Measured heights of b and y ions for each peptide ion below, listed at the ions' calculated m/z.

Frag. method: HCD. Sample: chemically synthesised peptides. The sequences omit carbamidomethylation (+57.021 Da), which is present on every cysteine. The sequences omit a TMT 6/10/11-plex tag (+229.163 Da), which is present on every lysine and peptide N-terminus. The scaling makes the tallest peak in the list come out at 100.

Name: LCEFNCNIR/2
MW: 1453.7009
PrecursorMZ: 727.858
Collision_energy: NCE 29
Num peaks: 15
175.119 61 y1
288.203 6 y2
343.254 64 b1
402.246 4 y3
503.285 22 b2
632.328 54 b3
676.320 6 y5
779.396 32 b4
823.388 45 y6
893.439 35 b5
952.431 21 y7
1053.469 20 b6
1112.461 100 y8
1167.512 51 b7
1280.596 39 b8

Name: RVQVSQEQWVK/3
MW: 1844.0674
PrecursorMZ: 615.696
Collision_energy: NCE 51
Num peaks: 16
193.639 18 b1++
243.174 4 b2++
307.203 24 b3++
356.737 3 b4++
376.276 100 y1
400.253 13 b5++
464.282 8 b6++
475.344 62 y2
485.340 37 b2
528.804 9 b7++
613.398 17 b3
661.423 13 y3
712.467 6 b4
799.499 15 b5
927.557 9 b6
1056.600 10 b7

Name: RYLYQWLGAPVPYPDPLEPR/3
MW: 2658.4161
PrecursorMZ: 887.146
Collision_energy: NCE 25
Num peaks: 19
272.172 18 y2
542.277 27 y9++
570.314 9 b6++
611.351 73 y5
626.856 27 b7++
640.338 18 y11++
655.366 18 b8++
690.885 91 b9++
739.411 18 b10++
788.945 100 b11++
823.431 27 y7
919.004 18 b13++
1025.043 91 b15++
1083.547 82 y9
1194.633 18 b18++
1279.668 36 y11
1380.763 27 b9
1407.727 9 y13
1576.884 9 b11

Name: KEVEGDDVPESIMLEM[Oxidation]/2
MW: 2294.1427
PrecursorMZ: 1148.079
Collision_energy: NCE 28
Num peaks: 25
166.053 14 y1
295.096 18 y2
408.180 19 y3
539.220 25 y4
587.428 5 b1
652.304 4 y5
665.866 32 b8++
714.393 4 b9++
716.471 4 b2
739.336 4 y6
778.914 22 b10++
815.539 5 b3
822.430 49 b11++
878.972 69 b12++
944.492 100 b13++
965.432 35 y8
1001.034 54 b14++
1064.500 6 y9
1065.556 60 b15++
1231.657 37 b7
1330.725 60 b8
1556.821 5 b10
1643.853 2 b11
1756.937 5 b12
1887.977 2 b13

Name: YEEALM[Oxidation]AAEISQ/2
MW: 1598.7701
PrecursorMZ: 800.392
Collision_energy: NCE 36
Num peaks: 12
147.076 36 y1
234.108 68 y2
347.193 4 y3
393.234 6 b1
522.276 11 b2
651.319 27 b3
722.356 71 b4
835.440 100 b5
982.475 28 b6
1053.512 15 b7
1124.550 11 b8
1253.592 14 b9

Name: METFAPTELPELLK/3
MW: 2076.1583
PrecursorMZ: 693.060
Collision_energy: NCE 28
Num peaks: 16
376.276 33 y1
414.773 54 y5++
471.315 8 y6++
489.360 27 y2
490.253 2 b2
591.301 2 b3
602.444 16 y3
634.887 2 y9++
731.486 8 y4
738.369 9 b4
809.406 60 b5
828.539 100 y5
941.623 5 y6
1007.507 3 b7
1136.550 24 b8
1249.634 29 b9

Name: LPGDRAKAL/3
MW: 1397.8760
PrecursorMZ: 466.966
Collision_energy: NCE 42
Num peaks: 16
132.102 9 y1
203.139 6 y2
343.254 100 b1
384.732 11 b5++
394.271 31 y5++
420.250 2 b6++
440.307 2 b2
451.785 1 y6++
480.295 3 y7++
497.328 11 b3
528.822 43 y8++
560.397 11 y3
612.355 20 b4
631.434 13 y4
839.494 3 b6
1056.636 4 y8

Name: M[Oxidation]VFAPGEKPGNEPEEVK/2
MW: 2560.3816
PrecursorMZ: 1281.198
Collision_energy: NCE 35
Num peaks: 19
376.276 59 y1
377.206 21 b1
475.344 26 y2
476.274 15 b2
604.387 19 y3
623.342 30 b3
694.380 25 b4
792.953 10 y10++
830.482 64 y5
934.512 71 y13++
959.525 14 y6
970.030 13 y14++
1043.565 12 y15++
1093.099 11 y16++
1130.589 8 y8
1227.642 100 y9
1334.754 13 b8
1584.900 10 y10
1868.017 15 y13

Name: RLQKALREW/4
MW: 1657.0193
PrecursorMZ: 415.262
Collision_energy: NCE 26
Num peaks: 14
193.639 16 b1++
205.097 29 y1
328.895 16 b4+++
352.574 15 b5+++
390.269 18 b6+++
442.303 18 b7+++
485.317 26 b8+++
490.241 23 y3
499.355 27 b2
516.314 100 y6++
580.343 19 y7++
603.325 42 y4
636.885 26 y8++
674.362 85 y5